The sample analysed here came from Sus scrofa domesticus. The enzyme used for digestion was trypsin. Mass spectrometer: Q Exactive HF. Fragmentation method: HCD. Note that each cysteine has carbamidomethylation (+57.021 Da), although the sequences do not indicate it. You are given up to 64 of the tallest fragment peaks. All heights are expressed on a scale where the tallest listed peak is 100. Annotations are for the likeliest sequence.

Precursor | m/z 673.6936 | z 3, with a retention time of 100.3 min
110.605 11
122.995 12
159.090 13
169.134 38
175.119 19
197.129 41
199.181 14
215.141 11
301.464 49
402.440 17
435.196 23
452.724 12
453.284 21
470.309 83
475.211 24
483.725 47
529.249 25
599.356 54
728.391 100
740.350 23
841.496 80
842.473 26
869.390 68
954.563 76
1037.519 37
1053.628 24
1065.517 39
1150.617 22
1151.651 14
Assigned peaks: 175.119 [y(1) +R]; 470.309 [y(4) +PVV]; 599.356 [y(5) +E]; 728.391 [y(6) +E]; 954.563 [y(8) +LL]; 1053.628 [y(9) +V]; 529.249 [b(4)]; 740.350 [b(6) +PN]; 869.390 [b(7) +E]; 435.196 [b(7)++]; 483.725 [b(8)++ +P]; 1065.517 [b(9) +V]; 453.284 [y(4)-NH3]; 475.211 [b(8)-NH3++]; 1037.519 [a(9)]; 169.134 [internal PV-CO]; 197.129 [internal PV]; 159.090 [Imm-W]
Peptide call: AWRDPNEPVLLEEPVVR, probability 99%
Molecular formula: C91H143N25O27
Mass error: +0.2 ppm
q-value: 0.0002
Observed mass: 2018.059 Da
Stretches of unproven order: A1-D4, P5-N6, P14-V16